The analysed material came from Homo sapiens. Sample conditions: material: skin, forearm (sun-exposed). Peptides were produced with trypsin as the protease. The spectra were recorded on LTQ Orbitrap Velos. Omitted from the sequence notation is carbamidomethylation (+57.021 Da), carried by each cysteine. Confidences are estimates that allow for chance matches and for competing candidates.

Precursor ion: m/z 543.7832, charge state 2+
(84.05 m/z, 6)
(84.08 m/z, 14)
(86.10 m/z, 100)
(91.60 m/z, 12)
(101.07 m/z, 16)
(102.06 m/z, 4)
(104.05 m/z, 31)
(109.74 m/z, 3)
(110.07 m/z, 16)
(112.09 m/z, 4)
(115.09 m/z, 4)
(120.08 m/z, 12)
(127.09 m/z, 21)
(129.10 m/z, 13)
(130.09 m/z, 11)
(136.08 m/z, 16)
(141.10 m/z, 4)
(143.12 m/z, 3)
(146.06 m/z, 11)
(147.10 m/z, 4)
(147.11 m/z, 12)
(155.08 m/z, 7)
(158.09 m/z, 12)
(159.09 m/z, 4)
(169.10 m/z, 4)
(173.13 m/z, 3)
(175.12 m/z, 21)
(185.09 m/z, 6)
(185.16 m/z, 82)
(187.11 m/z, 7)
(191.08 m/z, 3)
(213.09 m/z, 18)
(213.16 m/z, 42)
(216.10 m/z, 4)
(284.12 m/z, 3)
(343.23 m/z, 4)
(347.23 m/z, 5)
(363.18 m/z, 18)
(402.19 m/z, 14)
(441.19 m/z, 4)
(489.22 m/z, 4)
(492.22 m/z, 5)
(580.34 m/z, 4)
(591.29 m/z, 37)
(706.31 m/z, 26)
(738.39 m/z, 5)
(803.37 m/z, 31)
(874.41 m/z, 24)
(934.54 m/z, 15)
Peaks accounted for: 86.10 (immonium L/I), 185.16 (a2), 213.16 (b2), 591.29 (y5), 803.37 (y7), 104.05 (immonium M), 706.31 (y6), 874.41 (y8), 175.12 (y1), 213.09 (internal-PD), 363.18 (y3), 402.19 (y7++), 158.09 (y1-NH3), 84.05 (immonium E-H2O), 185.09 (internal-PD-CO), 492.22 (y4), 102.06 (immonium E), 441.19 (internal-PDVE), 141.10 (internal-AP-CO), 169.10 (internal-AP), 112.09 (immonium R-NH3), 284.12 (internal-APD)
Candidate peptides:
1. LVAPDVEGMR (firm, 99%)
Modified residues: none
Monoisotopic mass: 1085.5539 Da
Intensity explained: 68%
Cleavages seen: 7 of 9
From protein: Zinc finger protein 185 (ZNF185, O15231)
Location: 296-305
Organism: Homo sapiens
Observed mass: 1085.552 Da